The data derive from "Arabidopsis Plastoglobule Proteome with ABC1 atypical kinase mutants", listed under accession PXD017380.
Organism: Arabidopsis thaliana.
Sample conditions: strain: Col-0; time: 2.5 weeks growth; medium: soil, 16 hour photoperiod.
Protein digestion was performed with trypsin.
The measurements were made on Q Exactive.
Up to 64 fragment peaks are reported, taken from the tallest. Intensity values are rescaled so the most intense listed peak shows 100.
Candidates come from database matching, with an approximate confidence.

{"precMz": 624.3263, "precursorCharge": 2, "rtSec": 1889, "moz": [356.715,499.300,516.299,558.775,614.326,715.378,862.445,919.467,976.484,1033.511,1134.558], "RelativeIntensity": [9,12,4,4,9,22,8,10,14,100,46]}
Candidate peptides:
1) ITGGGFTDNIPR | 99%
Modified residues: none
Chemical formula: C54H86N16O18
Monoisotopic mass: 1246.6306 Da
Error: +6.0 ppm
Explained intensity: 94%
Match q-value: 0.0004
Neutral mass: 1246.638 Da
Peptide ends: one end was not made by the enzyme
Fragment ions:
mz,ion
499.30,y4
558.78,y11-18(2+)
614.33,y5
715.38,y6
862.45,y7
919.47,y8
976.48,b10
1033.51,y10
1134.56,y11